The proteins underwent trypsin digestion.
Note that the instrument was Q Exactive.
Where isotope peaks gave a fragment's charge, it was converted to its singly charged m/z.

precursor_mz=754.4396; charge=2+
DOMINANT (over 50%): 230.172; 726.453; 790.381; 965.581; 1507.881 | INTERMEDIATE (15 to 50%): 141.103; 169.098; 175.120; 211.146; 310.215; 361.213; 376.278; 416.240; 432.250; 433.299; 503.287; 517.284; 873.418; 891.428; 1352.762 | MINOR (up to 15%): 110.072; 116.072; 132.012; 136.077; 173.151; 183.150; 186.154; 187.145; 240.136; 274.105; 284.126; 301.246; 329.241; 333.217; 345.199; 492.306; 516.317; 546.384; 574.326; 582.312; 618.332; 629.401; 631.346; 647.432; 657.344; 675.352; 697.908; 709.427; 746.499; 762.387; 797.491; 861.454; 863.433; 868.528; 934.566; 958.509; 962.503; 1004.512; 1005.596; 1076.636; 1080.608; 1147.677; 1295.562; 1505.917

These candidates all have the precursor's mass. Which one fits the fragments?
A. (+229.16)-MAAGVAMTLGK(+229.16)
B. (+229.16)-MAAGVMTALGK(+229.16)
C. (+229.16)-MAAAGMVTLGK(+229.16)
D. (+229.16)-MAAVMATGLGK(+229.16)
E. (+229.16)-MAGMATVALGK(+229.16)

C; (+229.16)-MAAAGMVTLGK(+229.16). Matched b and y ions by option: 12 for A, 10 for B, 17 for C, 10 for D and 8 for E.

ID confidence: firm, 99%
Fragment ions: 230.172 [cleaved tag]; 333.217 [a1]; 361.213 [b1]; 376.278 [y1]; 432.250 [b2]; 433.299 [y2]; 503.287 [b3]; 546.384 [y3]; 574.326 [b4]; 631.346 [b5]; 647.432 [y4]; 746.499 [y5]; 762.387 [b6]; 861.454 [b7]; 934.566 [y7]; 962.503 [b8]; 1005.596 [y8]; 1076.636 [y9]; 1147.677 [y10]; 1507.881 [precursor]